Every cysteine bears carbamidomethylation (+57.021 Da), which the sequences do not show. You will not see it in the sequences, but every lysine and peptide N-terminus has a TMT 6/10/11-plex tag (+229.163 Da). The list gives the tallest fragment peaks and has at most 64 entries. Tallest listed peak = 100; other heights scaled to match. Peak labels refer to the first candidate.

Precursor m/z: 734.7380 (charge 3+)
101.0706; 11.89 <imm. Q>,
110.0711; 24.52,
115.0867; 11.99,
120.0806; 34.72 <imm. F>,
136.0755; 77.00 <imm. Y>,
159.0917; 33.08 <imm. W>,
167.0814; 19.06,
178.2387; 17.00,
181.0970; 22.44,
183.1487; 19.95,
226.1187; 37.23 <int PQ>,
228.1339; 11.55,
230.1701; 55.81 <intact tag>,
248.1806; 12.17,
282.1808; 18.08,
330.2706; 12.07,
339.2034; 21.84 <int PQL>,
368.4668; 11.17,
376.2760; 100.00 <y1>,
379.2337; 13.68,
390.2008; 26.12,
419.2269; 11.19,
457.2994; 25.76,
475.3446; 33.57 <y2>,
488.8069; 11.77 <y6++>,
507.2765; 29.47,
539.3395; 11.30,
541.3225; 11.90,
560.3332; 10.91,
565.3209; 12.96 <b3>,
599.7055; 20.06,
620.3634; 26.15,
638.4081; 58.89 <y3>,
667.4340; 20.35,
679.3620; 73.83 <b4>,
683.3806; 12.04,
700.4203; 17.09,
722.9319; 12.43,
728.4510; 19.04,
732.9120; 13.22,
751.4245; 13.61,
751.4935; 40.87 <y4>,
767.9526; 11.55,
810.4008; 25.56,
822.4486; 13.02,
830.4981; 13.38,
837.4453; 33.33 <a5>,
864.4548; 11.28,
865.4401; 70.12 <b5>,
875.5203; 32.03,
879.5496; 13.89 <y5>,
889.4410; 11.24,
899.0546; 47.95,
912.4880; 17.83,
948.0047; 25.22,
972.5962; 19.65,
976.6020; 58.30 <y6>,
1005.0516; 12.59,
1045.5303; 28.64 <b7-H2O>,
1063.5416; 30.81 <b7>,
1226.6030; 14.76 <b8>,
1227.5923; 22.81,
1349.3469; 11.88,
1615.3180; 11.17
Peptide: TFSNWPTYPQLYVK (prob. 99%)
Elemental formula: C101[13C]8H158N20[15N]2O26; Monoisotopic mass: 2201.1927 Da; Intensity explained: 53%; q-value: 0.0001; Protein's organism: Felis catus; Precursor neutral mass: 2201.192 Da

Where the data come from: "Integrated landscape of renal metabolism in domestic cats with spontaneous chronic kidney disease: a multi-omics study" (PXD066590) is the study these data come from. Organism: Felis catus. Sample conditions: material: kidney medulla. Proteins were proteolysed with trypsin. Analysis was carried out on Orbitrap Fusion Lumos.